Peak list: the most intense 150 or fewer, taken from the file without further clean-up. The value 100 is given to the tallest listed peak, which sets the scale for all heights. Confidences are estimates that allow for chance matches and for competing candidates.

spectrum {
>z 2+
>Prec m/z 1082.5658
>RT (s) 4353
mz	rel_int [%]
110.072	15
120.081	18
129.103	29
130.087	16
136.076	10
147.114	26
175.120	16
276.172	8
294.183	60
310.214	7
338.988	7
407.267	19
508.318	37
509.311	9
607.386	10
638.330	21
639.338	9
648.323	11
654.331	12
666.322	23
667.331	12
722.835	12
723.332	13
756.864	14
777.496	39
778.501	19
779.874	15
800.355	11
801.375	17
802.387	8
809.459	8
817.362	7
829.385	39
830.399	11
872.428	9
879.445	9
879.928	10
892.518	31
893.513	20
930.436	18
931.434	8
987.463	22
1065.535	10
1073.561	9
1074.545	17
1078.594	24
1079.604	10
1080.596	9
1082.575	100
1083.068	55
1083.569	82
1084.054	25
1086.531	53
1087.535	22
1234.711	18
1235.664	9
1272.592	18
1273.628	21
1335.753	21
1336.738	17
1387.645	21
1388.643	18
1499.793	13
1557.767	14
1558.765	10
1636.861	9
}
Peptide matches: {"IGEQTHYTGVWN(deam)GLVTIFK": "almost certain, 99%"}
Mass error: +7.8 ppm; Share of listed intensity explained: 60%; Bonds covered: 13 of 18; Source protein: Mitochondrial oxaloacetate transport protein (OAC1, P32332); Precursor neutral mass: 2163.117 Da; Residues the ladder does not order: I1-H6
Peak identities:
147.114 → y1
294.183 → y2
407.267 → y3
508.318 → y4
607.386 → y5
777.496 → y7
892.518 → y8
1078.594 → y9
1234.711 → y11
1335.753 → y12
666.322 → b6
829.385 → b7
930.436 → b8
987.463 → b9
1086.531 → b10
1272.592 → b11
1387.645 → b12
722.835 → b13++
1557.767 → b14
879.445 → b16++
129.103 → y1-H2O
130.087 → y1-NH3
276.172 → y2-H2O
648.323 → b6-H2O
638.330 → a6
1073.561 → prec-H2O++
110.072 → H immonium
120.081 → F immonium
136.076 → Y immonium
639.338 → a6 iso1
667.331 → b6 iso1
723.332 → b13++ iso1
778.501 → y7 iso1
893.513 → y8 iso1
931.434 → b8 iso1
1079.604 → y9 iso1
1087.535 → b10 iso1
1388.643 → b12 iso1
1558.765 → b14 iso1

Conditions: Sample species: Saccharomyces cerevisiae. Sample conditions: material: mitochondria; genotype: wild type; method: Orbitrap Exploris 480, DDA positive mode. Digestion protease: trypsin. Fragmented by HCD.